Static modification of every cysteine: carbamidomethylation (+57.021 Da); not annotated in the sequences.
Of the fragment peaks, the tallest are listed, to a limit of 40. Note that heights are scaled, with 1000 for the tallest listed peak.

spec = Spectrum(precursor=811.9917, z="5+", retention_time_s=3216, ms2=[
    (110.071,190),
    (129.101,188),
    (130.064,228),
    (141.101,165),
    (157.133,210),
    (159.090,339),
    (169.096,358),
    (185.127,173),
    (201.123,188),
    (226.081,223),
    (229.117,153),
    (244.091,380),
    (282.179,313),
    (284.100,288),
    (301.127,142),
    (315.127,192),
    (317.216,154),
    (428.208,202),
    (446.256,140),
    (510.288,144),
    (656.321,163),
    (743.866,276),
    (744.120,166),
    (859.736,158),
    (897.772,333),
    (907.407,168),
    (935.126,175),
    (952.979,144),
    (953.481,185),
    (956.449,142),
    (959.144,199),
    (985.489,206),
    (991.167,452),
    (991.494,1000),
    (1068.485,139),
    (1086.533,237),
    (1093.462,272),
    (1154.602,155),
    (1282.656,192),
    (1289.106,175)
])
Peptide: IAQDLDWNEPALIDQYHEGLSDHIQEELSHLEVAK
Confidence in the match: strong, 90%
Not ruled out: none found
Monoisotopic mass: 4054.9549 Da
Mass error: -8.1 ppm
Bonds covered: 12 of 34
Species: Homo sapiens
Neutral mass: 4054.922 Da
Peak labels:
- 110.071: imm. H
- 129.101: y(1)-H2O
- 157.133: a(2)
- 159.090: imm. W
- 185.127: b(2)
- 201.123: y(2)-NH3
- 282.179: int PAL
- 315.127: int AQD
- 317.216: y(3)
- 428.208: b(4)
- 446.256: y(4)
- 510.288: int PALID
- 656.321: b(6)
- 859.736: y(22)+++
- 935.126: y(24)+++
- 952.979: y(17)++
- 953.481: y(17)++ isotope
- 956.449: b(8)
- 991.167: y(26)+++
- 991.494: y(26)+++ isotope
- 1154.602: y(10)
- 1282.656: y(11)
- 1289.106: y(22)++

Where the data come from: Organism: Homo sapiens. Fragmentation was done with HCD.